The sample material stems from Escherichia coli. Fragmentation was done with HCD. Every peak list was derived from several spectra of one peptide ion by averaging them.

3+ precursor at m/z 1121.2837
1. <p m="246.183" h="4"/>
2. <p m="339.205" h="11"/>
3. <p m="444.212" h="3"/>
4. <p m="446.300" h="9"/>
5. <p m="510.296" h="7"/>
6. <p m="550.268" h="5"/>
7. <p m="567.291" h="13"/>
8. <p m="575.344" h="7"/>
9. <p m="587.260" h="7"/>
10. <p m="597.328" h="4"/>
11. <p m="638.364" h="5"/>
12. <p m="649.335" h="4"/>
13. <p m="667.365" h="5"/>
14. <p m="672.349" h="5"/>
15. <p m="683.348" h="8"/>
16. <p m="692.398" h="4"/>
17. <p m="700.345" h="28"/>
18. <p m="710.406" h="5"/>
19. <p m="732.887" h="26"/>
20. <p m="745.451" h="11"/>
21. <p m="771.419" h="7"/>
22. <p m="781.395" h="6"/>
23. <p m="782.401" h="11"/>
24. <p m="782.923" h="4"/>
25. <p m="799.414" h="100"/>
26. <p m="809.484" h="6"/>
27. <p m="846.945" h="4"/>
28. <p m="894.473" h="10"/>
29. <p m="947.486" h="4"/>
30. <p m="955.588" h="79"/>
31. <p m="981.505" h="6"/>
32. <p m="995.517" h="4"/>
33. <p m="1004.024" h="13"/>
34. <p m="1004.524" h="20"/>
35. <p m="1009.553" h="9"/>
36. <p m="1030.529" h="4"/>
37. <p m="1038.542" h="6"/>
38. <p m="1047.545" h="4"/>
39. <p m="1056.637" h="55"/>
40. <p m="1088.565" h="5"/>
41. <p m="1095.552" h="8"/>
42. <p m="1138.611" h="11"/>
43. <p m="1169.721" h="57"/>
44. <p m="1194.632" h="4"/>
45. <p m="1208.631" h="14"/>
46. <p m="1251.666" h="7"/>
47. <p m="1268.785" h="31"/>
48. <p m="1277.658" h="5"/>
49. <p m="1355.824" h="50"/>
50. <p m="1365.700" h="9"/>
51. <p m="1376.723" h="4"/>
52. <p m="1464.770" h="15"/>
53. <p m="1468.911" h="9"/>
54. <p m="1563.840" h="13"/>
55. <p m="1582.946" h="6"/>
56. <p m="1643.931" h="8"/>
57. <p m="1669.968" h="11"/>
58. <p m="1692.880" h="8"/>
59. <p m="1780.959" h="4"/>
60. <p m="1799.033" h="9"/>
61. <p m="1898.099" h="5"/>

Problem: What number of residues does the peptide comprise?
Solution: The peptide is 32 residues long.

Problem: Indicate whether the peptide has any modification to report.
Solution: Negative.

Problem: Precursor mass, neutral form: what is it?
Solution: Mass (neutral) 3360.829 Da, computed as (m/z − 1.00728) × 3.

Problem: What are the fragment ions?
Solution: y2 +VK 246.183 | y4 +SL 446.300 | y5 +E 575.344 | y7 +GL 745.451 | y9 +PL 955.588 | y10 +T 1056.637 | y11 +L 1169.721 | y12 +V 1268.785 | y13 +S 1355.824 | y14 +L 1468.911 | y15 +N 1582.946 | y17 +ES 1799.033 | y18 +V 1898.099 | b5 587.260 | b6 +L 700.345 | b7 +V 799.414 | b9 +PL 1009.553 | b11 +QG 1194.632 | b12 +G 1251.666 | b13 +N 1365.700 | b13++ 683.348 | b14 +V 1464.770 | b14++ 732.887 | b15 +V 1563.840 | b16 +E 1692.880 | b16++ 846.945 | b18++ +SN 947.486 | b19++ +L 1004.024 | b20++ +S 1047.545 | b19-NH3++ 995.517 | b20-H2O++ 1038.542 | b21-NH3++ 1088.565 | a6 672.349 | a7 771.419 | int. PLQ 339.205 | int. ESNL 444.212 | int. PLGLE 510.296 | int. PLQGGN 567.291 | int. PLGLES 597.328 | b19++ M+1 1004.524

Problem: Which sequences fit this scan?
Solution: NSFTHLVPLQGGNVVESNLSVLTPLGLESLVK (almost certain)

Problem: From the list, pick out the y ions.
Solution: y2, y4, y5, y7, y9, y10, y11, y12, y13, y14, y15, y17 and y18.

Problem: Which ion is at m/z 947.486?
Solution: Identity of m/z 947.486: b18++ - the first 18 residues (NSFTHLVPLQGGNVVESN), charge 2+.

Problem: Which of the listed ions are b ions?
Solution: b5, b6, b7, b9, b11, b12, b13, b14, b15, b16, b18, b19 and b20.